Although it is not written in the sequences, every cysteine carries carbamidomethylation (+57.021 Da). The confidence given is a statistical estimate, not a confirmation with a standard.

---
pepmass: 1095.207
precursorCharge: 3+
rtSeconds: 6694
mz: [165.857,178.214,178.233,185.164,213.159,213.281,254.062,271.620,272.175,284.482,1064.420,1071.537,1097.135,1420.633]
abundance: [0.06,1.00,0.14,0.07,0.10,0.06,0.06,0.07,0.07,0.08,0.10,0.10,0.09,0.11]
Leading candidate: IVLFDTLLEEYSVLNK(gg)DIQEDSGM(ox)EPR, 0.60; alternatively anything else, 0.40
Neutral mass: 3282.599 Da
Matched peaks: 185.164 -> a2 | 213.159 -> b2 | 272.175 -> y2 | 1064.420 -> y9

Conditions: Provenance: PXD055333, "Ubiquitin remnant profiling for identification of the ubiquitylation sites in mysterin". Species: Homo sapiens. Experimental condition: strain: HEK293T; material: cells; genotype: mysterin RING finger mutant (H4014N) overexpression; extract: K-ε-GG ubiquitin remnant peptide enrichment. Cleaved with trypsin. Mass spectrometer Orbitrap Fusion Lumos, fragmentation HCD.